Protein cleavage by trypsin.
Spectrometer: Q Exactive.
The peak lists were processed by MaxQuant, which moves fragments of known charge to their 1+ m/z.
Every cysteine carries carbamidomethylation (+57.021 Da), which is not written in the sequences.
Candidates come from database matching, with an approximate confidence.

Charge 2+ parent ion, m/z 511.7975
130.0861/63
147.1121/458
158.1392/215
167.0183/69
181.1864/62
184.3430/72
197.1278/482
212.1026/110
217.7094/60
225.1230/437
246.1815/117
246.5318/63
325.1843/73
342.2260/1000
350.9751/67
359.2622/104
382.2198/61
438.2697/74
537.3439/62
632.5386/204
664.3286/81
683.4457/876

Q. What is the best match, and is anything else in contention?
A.
1. (pyro)-QLDPNLLVK 0.99

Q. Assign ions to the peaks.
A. 147.1121 y1, 246.1815 y2, 359.2622 y3, 683.4457 y6, 342.2260 y6++, 225.1230 b2, 664.3286 b6, 130.0861 y1-NH3, 197.1278 a2, 212.1026 internal PN, 325.1843 internal PNL, 438.2697 internal PNLL

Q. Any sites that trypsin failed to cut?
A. Missed cleavages: none.

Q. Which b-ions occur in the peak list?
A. b2 and b6.

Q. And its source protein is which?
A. Trinucleotide repeat-containing gene 6A protein (TNRC6A, Q8NDV7), residues 1459 to 1467.

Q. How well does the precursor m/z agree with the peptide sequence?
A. Against the calculated m/z of 511.7977, the error is -0.3 ppm.